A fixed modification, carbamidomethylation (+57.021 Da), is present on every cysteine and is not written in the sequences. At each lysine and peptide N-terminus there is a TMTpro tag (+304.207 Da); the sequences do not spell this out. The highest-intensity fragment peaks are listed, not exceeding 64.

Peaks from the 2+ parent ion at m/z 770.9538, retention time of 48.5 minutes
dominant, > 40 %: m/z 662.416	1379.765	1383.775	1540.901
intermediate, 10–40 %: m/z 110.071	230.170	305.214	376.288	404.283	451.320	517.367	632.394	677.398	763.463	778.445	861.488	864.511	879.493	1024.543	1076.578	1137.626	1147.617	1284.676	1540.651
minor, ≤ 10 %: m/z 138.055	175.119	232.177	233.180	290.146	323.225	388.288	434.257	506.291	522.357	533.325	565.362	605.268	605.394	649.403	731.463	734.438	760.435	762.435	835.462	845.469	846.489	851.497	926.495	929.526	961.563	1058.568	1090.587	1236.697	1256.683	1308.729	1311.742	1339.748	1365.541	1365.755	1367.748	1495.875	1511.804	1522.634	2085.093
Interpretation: VLCTTPNK
ID confidence: very strong, 99%
Mods: only the fixed ones | Error: -0.6 ppm | Matched intensity: 51% | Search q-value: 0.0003 | Precursor neutral mass: 1539.893 Da
Marked peaks: y1 at 451.320; y2 at 565.362; y3 at 662.416; y4 at 763.463; y5 at 864.511; y6 at 1024.543; y7 at 1137.626; b1 at 404.283; b2 at 517.367; b3 at 677.398; b4 at 778.445; b5 at 879.493; b7 at 1090.587; b4-H2O at 760.435; b5-H2O at 861.488; a1 at 376.288; a3 at 649.403; a5 at 851.497; precursor-NH3²⁺ at 762.435; precursor at 1540.901; tag ion at 305.214

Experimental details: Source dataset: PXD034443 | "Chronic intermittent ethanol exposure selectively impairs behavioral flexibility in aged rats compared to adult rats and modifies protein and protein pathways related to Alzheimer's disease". Sample source (organism): Rattus norvegicus. Recorded for this sample: material: hippocampus; time: aged (70 weeks old at start); tmt mix: ethanol gavage and water gavage rats; fraction: 15. Cleavage enzyme: trypsin. The mass spectrometer used for acquisition was Q Exactive HF.